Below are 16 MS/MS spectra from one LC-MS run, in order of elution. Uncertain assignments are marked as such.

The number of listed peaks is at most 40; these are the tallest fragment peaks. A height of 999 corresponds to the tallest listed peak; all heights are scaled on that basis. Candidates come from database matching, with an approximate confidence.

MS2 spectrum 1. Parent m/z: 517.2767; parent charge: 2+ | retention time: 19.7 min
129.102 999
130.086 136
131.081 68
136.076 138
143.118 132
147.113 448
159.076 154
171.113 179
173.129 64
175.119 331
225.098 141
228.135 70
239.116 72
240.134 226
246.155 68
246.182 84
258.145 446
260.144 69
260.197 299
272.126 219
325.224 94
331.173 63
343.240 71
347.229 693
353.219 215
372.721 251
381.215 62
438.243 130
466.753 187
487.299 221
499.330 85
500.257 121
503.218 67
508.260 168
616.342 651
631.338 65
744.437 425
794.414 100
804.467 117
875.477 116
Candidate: TGMKEQLAR, 0.99
Mods: none
Specificity: one end was not made by the enzyme
Interpreted peaks:
- 175.119: y1
- 246.155: y2
- 487.299: y4
- 616.342: y5
- 744.437: y6
- 372.721: y6^2
- 875.477: y7
- 438.243: y7^2
- 466.753: y8^2
- 159.076: b2
- 131.081: a2

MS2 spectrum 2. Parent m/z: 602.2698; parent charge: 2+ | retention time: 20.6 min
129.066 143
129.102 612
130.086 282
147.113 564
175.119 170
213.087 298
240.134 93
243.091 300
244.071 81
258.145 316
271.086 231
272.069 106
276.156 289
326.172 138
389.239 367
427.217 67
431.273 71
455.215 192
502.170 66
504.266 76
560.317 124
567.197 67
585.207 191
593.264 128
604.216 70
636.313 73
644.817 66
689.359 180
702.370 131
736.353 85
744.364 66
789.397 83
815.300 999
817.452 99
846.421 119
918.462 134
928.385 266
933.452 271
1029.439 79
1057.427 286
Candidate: QC(cam)S(-h2o)GSTPDLEK, 0.85
Mods: carbamidomethylation on C2 and dehydration on S3
Interpreted peaks:
- 147.113: y1
- 276.156: y2
- 389.239: y3
- 504.266: y4
- 702.370: y6
- 789.397: y7
- 846.421: y8
- 502.170: b5
- 815.300: b8
- 928.385: b9
- 1057.427: b10
- 129.102: y1-H2O
- 130.086: y1-NH3
- 258.145: y2-H2O
- 271.086: b2-H2O
- 272.069: b2-NH3
- 585.207: b6-H2O
- 593.264: precursor-H2O^2
- 213.087: internal PD
- 326.172: internal PDL
- 427.217: internal TPDL
- 455.215: internal PDLE

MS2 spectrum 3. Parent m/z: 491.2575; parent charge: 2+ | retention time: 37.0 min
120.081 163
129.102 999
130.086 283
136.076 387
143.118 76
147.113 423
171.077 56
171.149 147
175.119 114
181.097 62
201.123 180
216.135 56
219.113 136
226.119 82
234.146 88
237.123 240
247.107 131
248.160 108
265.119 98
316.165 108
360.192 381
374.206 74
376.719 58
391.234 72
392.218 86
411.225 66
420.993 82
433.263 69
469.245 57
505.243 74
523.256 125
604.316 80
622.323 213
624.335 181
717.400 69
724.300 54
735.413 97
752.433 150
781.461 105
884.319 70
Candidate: T(-h2o)YLVMGTSK, 0.85
Mods: dehydration on T1
Interpreted peaks:
- 147.113: y1
- 234.146: y2
- 392.218: y4
- 523.256: y5
- 622.323: y6
- 735.413: y7
- 247.107: b2
- 360.192: b3
- 129.102: y1-H2O
- 130.086: y1-NH3
- 216.135: y2-H2O
- 374.206: y4-H2O
- 505.243: y5-H2O
- 604.316: y6-H2O
- 717.400: y7-H2O
- 219.113: a2
- 136.076: imm Y

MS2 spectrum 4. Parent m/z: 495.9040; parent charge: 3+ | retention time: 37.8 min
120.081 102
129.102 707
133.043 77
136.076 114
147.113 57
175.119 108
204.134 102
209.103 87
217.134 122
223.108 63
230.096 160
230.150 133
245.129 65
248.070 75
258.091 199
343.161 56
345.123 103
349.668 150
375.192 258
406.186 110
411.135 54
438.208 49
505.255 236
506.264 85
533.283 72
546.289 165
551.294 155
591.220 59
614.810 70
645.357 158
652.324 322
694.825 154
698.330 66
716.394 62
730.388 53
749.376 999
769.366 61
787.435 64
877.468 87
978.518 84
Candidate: PC(cam)SYTKPFVC(cam)AR, 0.99
Mods: carbamidomethylation on C2 and carbamidomethylation on C10
Specificity: one end was not made by the enzyme
Interpreted peaks:
- 175.119: y1
- 406.186: y3
- 505.255: y4
- 652.324: y5
- 749.376: y6
- 375.192: y6^2
- 877.468: y7
- 978.518: y8
- 614.810: y10^2
- 694.825: y11^2
- 258.091: b2
- 345.123: b3
- 591.220: b5-H2O
- 230.096: a2
- 217.134: internal PF-CO
- 230.150: internal TK
- 245.129: internal PF
- 248.070: internal C(cam)S
- 411.135: internal C(cam)SY
- 120.081: imm F
- 133.043: imm C(cam)
- 136.076: imm Y

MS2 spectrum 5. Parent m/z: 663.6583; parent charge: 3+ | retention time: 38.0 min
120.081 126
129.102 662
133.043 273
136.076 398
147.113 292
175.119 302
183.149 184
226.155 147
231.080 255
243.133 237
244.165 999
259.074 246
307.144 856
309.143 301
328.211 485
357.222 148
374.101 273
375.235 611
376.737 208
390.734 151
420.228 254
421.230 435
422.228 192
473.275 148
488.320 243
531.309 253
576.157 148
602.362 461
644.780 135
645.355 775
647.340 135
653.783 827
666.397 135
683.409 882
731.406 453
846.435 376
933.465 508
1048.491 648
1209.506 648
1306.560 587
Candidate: unknown

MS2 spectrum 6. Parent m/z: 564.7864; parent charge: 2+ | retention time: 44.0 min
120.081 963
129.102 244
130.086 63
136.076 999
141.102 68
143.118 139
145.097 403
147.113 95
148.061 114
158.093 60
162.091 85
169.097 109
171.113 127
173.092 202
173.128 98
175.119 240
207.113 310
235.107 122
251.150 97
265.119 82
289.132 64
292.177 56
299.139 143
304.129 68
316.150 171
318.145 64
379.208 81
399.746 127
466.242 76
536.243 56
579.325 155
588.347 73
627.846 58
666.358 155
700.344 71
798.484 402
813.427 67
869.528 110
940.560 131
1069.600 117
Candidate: FSSLQHLPAE, 0.55
Interpreted peaks:
- 148.061: y1
- 316.150: y3
- 235.107: b2
- 700.344: b6
- 813.427: b7
- 304.129: b3-H2O
- 207.113: a2
- 379.208: internal LQH
- 466.242: internal SLQH
- 120.081: imm F

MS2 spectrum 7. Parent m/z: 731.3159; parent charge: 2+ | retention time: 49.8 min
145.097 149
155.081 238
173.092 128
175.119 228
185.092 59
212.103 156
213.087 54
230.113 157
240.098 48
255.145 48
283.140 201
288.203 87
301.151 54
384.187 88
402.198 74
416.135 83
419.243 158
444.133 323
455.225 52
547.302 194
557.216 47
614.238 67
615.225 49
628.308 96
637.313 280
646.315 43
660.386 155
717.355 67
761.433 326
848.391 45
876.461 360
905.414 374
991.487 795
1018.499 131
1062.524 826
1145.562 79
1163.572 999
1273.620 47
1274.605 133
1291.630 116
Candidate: C(pyrocam)YHIGMASESAPR, 0.70
Interpreted peaks:
- 175.119: y1
- 646.315: y6
- 717.355: y7
- 848.391: y8
- 905.414: y9
- 1018.499: y10
- 444.133: b3
- 557.216: b4
- 614.238: b5
- 255.145: y2-NH3
- 628.308: y6-H2O
- 416.135: a3

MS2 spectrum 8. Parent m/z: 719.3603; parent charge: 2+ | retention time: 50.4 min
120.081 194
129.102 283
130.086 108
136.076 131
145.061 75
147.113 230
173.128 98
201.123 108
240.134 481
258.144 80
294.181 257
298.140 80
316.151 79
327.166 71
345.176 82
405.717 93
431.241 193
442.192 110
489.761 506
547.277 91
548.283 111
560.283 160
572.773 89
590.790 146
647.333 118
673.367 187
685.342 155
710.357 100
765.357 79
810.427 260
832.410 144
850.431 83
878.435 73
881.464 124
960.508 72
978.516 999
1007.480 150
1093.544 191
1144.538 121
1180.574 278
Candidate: GSLSDPAHLEHFK, 0.99
Mods: none
Specificity: one end was not made by the enzyme
Interpreted peaks:
- 147.113: y1
- 294.181: y2
- 431.241: y3
- 560.283: y4
- 673.367: y5
- 810.427: y6
- 405.717: y6^2
- 881.464: y7
- 978.516: y8
- 489.761: y8^2
- 1093.544: y9
- 547.277: y9^2
- 1180.574: y10
- 590.790: y10^2
- 647.333: y11^2
- 145.061: b2
- 258.144: b3
- 345.176: b4
- 765.357: b8
- 878.435: b9
- 1007.480: b10
- 1144.538: b11
- 572.773: b11^2
- 129.102: y1-H2O
- 130.086: y1-NH3
- 960.508: y8-H2O
- 240.134: b3-H2O
- 327.166: b4-H2O
- 442.192: b5-H2O
- 710.357: precursor-H2O^2
- 173.128: internal SL-CO
- 201.123: internal SL
- 298.140: internal LSD-H2O
- 316.151: internal LSD
- 548.283: internal PAHLE
- 685.342: internal PAHLEH
- 120.081: imm F

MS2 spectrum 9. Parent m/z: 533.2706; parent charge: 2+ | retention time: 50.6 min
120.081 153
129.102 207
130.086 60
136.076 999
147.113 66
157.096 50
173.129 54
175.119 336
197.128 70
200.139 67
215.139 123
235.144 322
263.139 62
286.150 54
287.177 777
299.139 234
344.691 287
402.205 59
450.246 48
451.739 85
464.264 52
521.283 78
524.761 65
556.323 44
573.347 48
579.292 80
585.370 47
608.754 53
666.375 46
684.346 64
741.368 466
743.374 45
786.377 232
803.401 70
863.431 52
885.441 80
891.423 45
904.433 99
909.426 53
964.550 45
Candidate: YVDDLRER, 0.99
Mods: none
Specificity: one end was not made by the enzyme
Interpreted peaks:
- 175.119: y1
- 573.347: y4
- 287.177: y4^2
- 344.691: y5^2
- 803.401: y6
- 402.205: y6^2
- 451.739: y7^2
- 263.139: b2
- 891.423: b7
- 286.150: y2-H2O
- 556.323: y4-NH3
- 786.377: y6-NH3
- 885.441: y7-NH3
- 235.144: a2
- 863.431: a7
- 524.761: precursor-NH3^2
- 136.076: imm Y

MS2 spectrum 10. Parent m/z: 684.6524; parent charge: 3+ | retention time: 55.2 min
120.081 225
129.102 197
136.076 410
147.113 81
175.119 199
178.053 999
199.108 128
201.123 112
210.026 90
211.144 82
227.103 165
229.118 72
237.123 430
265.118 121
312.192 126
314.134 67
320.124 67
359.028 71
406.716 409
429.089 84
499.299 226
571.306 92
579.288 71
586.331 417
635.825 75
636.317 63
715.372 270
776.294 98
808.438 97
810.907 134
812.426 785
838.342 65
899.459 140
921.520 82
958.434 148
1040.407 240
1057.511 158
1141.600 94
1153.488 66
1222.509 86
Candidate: TYFSHW(ox)SDLSPESPQVR, 0.60; TYFSH(ox)WSDLSPESPQVR, 0.10
The fragments leave the site open.
Interpreted peaks (best match):
- 175.119: y1
- 499.299: y4
- 586.331: y5
- 715.372: y6
- 812.426: y7
- 406.716: y7^2
- 899.459: y8
- 265.118: b2
- 1040.407: b8
- 1153.488: b9
- 1222.509: b10-H2O
- 237.123: a2
- 199.108: internal PE-CO
- 201.123: internal LS
- 227.103: internal PE
- 229.118: internal DL
- 314.134: internal SPE
- 120.081: imm F
- 136.076: imm Y

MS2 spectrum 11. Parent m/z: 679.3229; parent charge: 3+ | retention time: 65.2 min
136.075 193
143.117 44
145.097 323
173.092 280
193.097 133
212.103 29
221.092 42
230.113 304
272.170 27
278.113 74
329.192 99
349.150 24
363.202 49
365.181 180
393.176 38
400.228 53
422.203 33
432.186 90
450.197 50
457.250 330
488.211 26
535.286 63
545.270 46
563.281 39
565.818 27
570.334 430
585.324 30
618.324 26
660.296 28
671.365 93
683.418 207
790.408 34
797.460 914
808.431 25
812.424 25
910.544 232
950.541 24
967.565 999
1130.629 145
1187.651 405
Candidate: not identified

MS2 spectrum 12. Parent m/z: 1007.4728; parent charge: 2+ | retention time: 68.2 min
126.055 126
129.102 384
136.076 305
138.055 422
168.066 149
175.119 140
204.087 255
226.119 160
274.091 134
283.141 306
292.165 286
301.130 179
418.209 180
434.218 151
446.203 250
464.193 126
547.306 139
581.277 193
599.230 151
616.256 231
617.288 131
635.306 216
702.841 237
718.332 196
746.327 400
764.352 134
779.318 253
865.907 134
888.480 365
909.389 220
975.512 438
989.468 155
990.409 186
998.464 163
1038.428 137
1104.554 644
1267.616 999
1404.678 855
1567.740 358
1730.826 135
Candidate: GPQYYHYESPMILAMGR as its M+1 isotope, 0.99
Mods: none
Interpreted peaks:
- 175.119: y1
- 434.218: y4
- 547.306: y5
- 888.480: y8
- 975.512: y9
- 1104.554: y10
- 1267.616: y11
- 1404.678: y12
- 702.841: y12^2
- 1567.740: y13
- 865.907: y14^2
- 283.141: b3
- 446.203: b4
- 746.327: b6
- 909.389: b7
- 1038.428: b8
- 418.209: a4
- 718.332: a6
- 998.464: precursor-NH3^2
- 226.119: internal PQ
- 301.130: internal YH
- 464.193: internal YYH
- 136.076: imm Y

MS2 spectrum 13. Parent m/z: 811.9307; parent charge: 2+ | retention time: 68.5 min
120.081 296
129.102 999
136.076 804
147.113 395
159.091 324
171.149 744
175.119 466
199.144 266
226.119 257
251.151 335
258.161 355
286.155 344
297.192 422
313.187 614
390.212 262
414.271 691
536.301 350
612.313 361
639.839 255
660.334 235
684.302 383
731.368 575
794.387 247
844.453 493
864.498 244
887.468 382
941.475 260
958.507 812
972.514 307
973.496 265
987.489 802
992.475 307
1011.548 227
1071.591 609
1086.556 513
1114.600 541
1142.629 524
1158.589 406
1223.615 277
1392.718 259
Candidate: WVLHVGSWDQPGLK as its M+1 isotope, 0.99
Mods: none
Interpreted peaks:
- 147.113: y1
- 414.271: y4
- 987.489: y9
- 1086.556: y10
- 1223.615: y11
- 612.313: y11^2
- 286.155: b2
- 536.301: b4
- 390.212: b7^2
- 129.102: y1-H2O
- 258.161: a2
- 159.091: imm W

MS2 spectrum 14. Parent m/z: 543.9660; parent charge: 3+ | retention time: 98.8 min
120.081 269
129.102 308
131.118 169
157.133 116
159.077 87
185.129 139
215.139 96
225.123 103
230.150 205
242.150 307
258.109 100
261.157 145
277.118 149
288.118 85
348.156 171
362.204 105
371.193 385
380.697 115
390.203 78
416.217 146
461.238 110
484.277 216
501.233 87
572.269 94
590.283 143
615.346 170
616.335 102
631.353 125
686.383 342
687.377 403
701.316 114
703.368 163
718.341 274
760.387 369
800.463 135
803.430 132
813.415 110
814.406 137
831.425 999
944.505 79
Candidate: LQEIFEAIAAS(-h2o)ITKN, 0.80; LQEIFEAIAASIT(-h2o)KN, 0.05
The fragments leave the site open.
Interpreted peaks (best match):
- 261.157: y2
- 362.204: y3
- 615.346: y6
- 686.383: y7
- 242.150: b2
- 371.193: b3
- 484.277: b4
- 760.387: b6
- 831.425: b7
- 944.505: b8
- 225.123: b2-NH3
- 813.415: b7-H2O
- 814.406: b7-NH3
- 803.430: a7
- 157.133: internal AI-CO
- 185.129: internal AI
- 215.139: internal IT
- 230.150: internal TK
- 258.109: internal QE
- 277.118: internal FE
- 348.156: internal FEA
- 390.203: internal EIF
- 461.238: internal IFEA
- 120.081: imm F

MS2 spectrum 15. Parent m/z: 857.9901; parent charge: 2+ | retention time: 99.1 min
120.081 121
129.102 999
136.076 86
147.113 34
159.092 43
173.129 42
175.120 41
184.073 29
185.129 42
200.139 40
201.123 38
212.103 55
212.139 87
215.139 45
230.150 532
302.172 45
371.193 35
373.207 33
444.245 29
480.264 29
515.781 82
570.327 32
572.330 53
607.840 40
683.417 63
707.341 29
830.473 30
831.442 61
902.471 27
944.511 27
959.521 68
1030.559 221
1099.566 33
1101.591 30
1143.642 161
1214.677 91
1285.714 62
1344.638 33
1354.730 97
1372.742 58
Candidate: AKLQEIFEAIAASIT(-h2o)K, 0.25
Interpreted peaks:
- 147.113: y1
- 230.150: y2
- 200.139: b2
- 570.327: b5
- 683.417: b6
- 830.473: b7
- 959.521: b8
- 480.264: b8^2
- 1030.559: b9
- 515.781: b9^2
- 1143.642: b10
- 1214.677: b11
- 607.840: b11^2
- 1285.714: b12
- 1372.742: b13
- 129.102: y1-H2O
- 212.139: y2-H2O
- 1354.730: b13-H2O
- 173.129: internal SI-CO
- 185.129: internal AI
- 201.123: internal SI
- 371.193: internal LQE
- 120.081: imm F

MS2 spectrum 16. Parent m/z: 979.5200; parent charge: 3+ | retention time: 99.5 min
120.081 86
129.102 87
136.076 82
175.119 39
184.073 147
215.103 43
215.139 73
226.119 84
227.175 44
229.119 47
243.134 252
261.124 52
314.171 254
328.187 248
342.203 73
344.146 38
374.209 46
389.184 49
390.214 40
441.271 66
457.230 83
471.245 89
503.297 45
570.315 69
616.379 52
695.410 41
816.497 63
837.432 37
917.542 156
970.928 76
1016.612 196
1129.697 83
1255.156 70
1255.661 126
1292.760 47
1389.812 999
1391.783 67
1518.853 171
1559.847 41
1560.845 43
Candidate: LEALPQYVSDFISQLNMEDKLIQLK as its M+1 isotope, 0.60
Interpreted peaks:
- 1559.847: y13
- 1255.156: y21^2
- 243.134: b2
- 314.171: b3
- 129.102: y1-H2O
- 215.139: a2
- 120.081: imm F
- 136.076: imm Y
- 1255.661: y21^2 13C
- 1560.845: y13 13C

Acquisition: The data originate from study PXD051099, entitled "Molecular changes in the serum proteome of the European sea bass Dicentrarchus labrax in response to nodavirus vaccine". The sample analysed here came from Dicentrarchus labrax. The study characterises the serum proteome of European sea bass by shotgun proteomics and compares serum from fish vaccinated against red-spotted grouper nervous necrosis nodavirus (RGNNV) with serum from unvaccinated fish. Experimental condition: material: blood serum. For digestion, trypsin was used. Mass spectrometer: Orbitrap Exploris 480.